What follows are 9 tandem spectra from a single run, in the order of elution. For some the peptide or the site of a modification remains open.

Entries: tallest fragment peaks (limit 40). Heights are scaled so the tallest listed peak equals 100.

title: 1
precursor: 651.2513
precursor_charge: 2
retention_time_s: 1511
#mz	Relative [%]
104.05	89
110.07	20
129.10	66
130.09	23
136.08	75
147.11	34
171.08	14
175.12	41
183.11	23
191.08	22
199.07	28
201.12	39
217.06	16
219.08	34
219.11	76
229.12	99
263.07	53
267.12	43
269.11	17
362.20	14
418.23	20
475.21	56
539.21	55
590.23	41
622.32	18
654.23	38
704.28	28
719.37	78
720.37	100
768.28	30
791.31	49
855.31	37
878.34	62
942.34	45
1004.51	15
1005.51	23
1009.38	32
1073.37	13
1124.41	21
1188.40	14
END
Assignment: IDMSSNN[Deamidated]GC[Carbamidomethyl]M[Oxidation]R (99%)
Identified fragments: {"104.05": "imm(M)", "175.12": "y1", "201.12": "a2", "229.12": "b2", "475.21": "y4-CH4SO", "539.21": "y4", "590.23": "y5-CH4SO", "654.23": "y5", "704.28": "y6-CH4SO", "768.28": "y6", "791.31": "y7-CH4SO", "855.31": "y7", "878.34": "y8-CH4SO", "942.34": "y8", "1009.38": "y9-CH4SO", "1073.37": "y9", "1124.41": "y10-CH4SO", "1188.40": "y10"}

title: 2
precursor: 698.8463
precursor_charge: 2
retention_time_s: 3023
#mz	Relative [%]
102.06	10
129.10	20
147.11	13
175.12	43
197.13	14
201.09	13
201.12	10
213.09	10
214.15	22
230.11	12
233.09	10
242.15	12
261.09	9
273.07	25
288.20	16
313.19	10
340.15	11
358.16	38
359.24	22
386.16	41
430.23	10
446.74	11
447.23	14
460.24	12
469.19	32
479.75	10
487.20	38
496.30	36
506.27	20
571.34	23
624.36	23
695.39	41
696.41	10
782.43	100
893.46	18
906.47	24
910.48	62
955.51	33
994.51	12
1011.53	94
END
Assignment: [Formyl]-EDITQSAQHALR (90%)
Identified fragments: {"102.06": "imm(E)", "175.12": "y1", "230.11": "int. TQ", "273.07": "b2", "288.20": "y2", "358.16": "a3", "359.24": "y3", "386.16": "b3", "430.23": "int. ITQS", "446.74": "y8-H2O++", "447.23": "y8-NH3++", "469.19": "b4-H2O", "487.20": "b4", "496.30": "y4", "506.27": "y9++", "624.36": "y5", "695.39": "y6", "782.43": "y7", "893.46": "y8-NH3", "910.48": "y8", "994.51": "y9-NH3", "1011.53": "y9"}

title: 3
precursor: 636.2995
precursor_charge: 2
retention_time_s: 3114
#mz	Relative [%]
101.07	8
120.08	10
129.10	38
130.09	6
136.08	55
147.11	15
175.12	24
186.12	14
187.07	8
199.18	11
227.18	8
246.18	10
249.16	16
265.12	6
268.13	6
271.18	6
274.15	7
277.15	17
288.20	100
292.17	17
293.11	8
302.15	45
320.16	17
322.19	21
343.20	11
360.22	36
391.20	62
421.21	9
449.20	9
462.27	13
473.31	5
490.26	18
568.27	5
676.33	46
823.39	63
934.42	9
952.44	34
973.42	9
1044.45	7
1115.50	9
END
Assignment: K[Formyl]YEFGESDLR (45%) / [Formyl]-KYEFGESDLR (45%)
Identified fragments for the first candidate: {"120.08": "imm(F)", "129.10": "a1", "136.08": "imm(Y)", "175.12": "y1", "187.07": "int. GE", "265.12": "int. YE-CO", "271.18": "y2-NH3", "288.20": "y2", "292.17": "a2", "293.11": "int. YE", "302.15": "b2-H2O", "320.16": "b2", "421.21": "a3", "449.20": "b3", "490.26": "y4", "676.33": "y6", "823.39": "y7", "934.42": "y8-H2O", "952.44": "y8", "1115.50": "y9"}

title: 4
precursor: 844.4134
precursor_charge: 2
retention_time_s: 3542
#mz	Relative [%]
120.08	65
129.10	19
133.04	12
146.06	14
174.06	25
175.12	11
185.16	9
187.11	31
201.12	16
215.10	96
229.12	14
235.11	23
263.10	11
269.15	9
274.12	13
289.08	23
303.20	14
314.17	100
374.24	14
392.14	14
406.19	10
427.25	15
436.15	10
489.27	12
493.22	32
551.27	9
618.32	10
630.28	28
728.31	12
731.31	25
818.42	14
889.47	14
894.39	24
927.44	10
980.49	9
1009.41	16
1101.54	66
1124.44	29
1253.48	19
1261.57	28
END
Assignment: DVVIC[Carbamidomethyl]PDASLEDAK[Formyl]K (90%)
Identified fragments: {"129.10": "y1-H2O", "133.04": "imm(C(cam))", "187.11": "a2", "201.12": "int. SL", "215.10": "b2", "274.12": "int. IC[Carbamidomethyl]", "303.20": "y2", "314.17": "b3", "374.24": "y3", "427.25": "b4", "489.27": "y4", "551.27": "y10++", "618.32": "y5", "818.42": "y7", "889.47": "y8", "1101.54": "y10", "1261.57": "y11"}

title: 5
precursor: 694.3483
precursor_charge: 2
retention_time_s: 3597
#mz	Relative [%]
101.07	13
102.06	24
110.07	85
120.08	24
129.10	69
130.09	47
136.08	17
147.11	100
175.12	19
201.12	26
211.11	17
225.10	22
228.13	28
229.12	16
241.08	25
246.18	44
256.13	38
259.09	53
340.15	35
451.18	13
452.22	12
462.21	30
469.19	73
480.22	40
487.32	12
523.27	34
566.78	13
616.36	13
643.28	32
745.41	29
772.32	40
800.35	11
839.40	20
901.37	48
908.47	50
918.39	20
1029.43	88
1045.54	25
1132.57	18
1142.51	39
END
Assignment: [Formyl]-NISHYEEQLVK (85%) / other (15%)
Identified fragments: {"101.07": "imm(Q)", "102.06": "imm(E)", "110.07": "imm(H)", "129.10": "y1-H2O", "130.09": "y1-NH3", "136.08": "imm(Y)", "147.11": "y1", "201.12": "int. IS", "225.10": "int. SH", "228.13": "a2", "241.08": "int. EE-H2O", "246.18": "y2", "256.13": "b2", "259.09": "int. EE", "451.18": "b7++", "452.22": "a4", "462.21": "b4-H2O", "480.22": "b4", "487.32": "y4", "523.27": "y8++", "566.78": "y9++", "616.36": "y5", "643.28": "b5", "745.41": "y6", "772.32": "b6", "901.37": "b7", "908.47": "y7", "1029.43": "b8", "1045.54": "y8", "1132.57": "y9", "1142.51": "b9"}

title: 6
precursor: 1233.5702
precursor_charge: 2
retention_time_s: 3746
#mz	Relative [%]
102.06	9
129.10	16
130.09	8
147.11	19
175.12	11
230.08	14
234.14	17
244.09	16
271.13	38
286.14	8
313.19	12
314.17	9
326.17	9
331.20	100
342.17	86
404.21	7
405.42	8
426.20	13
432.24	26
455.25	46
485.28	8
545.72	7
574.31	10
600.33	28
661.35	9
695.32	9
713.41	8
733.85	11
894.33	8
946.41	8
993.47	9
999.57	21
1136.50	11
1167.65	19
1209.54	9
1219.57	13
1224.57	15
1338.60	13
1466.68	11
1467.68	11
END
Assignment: [Formyl]-LEAIEDDSVKETDSSSASAATPSK (90%)
Identified fragments: {"102.06": "imm(E)", "129.10": "y1-H2O", "130.09": "y1-NH3", "147.11": "y1", "234.14": "y2", "271.13": "b2", "286.14": "int. TPS", "313.19": "y3-H2O", "314.17": "a3", "331.20": "y3", "342.17": "b3", "432.24": "y4", "455.25": "b4", "485.28": "y5-H2O", "574.31": "y6", "661.35": "y7", "733.85": "y15++", "993.47": "y11", "1209.54": "y13", "1224.57": "parent-H2O++", "1338.60": "y14", "1466.68": "y15", "1467.68": "y15 M+1"}

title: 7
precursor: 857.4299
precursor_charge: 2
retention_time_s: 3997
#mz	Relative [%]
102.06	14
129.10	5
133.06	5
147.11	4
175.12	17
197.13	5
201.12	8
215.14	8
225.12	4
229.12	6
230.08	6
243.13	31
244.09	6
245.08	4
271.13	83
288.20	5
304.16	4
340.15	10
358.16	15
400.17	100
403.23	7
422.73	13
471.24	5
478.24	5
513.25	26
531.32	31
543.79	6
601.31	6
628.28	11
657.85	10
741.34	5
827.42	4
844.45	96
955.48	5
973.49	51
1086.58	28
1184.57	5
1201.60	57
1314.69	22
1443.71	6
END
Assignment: [Formyl]-EIEIDIEPTDKVER (90%)
Identified fragments: {"102.06": "imm(E)", "175.12": "y1", "201.12": "int. ID-CO", "229.12": "int. ID", "243.13": "a2", "271.13": "b2", "304.16": "y2", "340.15": "int. EID-H2O", "358.16": "int. EID", "400.17": "b3", "403.23": "y3", "422.73": "y7++", "471.24": "int. IEID", "478.24": "y8-H2O++", "513.25": "b4", "531.32": "y4", "543.79": "y9++", "601.31": "y10++", "628.28": "b5", "657.85": "y11++", "827.42": "y7-NH3", "844.45": "y7", "955.48": "y8-H2O", "973.49": "y8", "1086.58": "y9", "1184.57": "y10-NH3", "1201.60": "y10", "1314.69": "y11"}

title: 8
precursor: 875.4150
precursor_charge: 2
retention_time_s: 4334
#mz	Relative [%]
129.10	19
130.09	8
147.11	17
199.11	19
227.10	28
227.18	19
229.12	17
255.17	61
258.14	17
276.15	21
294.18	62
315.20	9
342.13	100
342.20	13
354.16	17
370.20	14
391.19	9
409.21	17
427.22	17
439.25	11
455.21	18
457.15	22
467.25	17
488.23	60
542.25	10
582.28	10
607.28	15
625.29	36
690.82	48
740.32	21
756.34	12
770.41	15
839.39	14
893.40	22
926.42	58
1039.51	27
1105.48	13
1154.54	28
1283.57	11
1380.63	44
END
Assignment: [Formyl]-LLDPEDISVDHPDEK (85%) / other (15%)
Identified fragments: {"129.10": "y1-H2O", "130.09": "y1-NH3", "147.11": "y1", "199.11": "int. PE-CO", "227.10": "int. PE", "227.18": "a2", "229.12": "int. LD", "255.17": "b2", "258.14": "y2-H2O", "276.15": "y2", "342.13": "int. DPE", "342.20": "a3", "370.20": "b3", "391.19": "y3", "439.25": "a4", "455.21": "int. LDPE", "457.15": "int. DPED", "467.25": "b4", "488.23": "y4", "542.25": "int. PEDIS", "607.28": "y5-H2O", "625.29": "y5", "690.82": "y12++", "740.32": "y6", "839.39": "y7", "926.42": "y8", "1039.51": "y9", "1154.54": "y10", "1283.57": "y11", "1380.63": "y12"}

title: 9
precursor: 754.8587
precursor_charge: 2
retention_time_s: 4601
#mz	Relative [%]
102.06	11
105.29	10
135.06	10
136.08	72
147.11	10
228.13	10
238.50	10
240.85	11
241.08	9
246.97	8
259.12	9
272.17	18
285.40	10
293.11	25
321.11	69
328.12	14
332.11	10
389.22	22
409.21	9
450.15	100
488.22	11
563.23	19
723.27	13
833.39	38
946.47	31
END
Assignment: [Formyl]-EYELLSDELNQK (90%)
Identified fragments: {"102.06": "imm(E)", "136.08": "imm(Y)", "147.11": "y1", "228.13": "int. LN", "293.11": "a2", "321.11": "b2", "332.11": "int. SDE", "389.22": "y3", "450.15": "b3", "563.23": "b4", "833.39": "y7", "946.47": "y8"}

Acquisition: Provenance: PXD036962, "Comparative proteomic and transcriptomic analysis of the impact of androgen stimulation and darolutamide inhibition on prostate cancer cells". Species sampled: Homo sapiens. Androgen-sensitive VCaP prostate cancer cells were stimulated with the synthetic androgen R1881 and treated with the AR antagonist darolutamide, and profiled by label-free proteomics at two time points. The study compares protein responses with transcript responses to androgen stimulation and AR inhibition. The sample: strain: VCaP; material: prostate cancer cell line. Proteins were proteolysed with trypsin. Run on Q Exactive Plus, fragmented with HCD.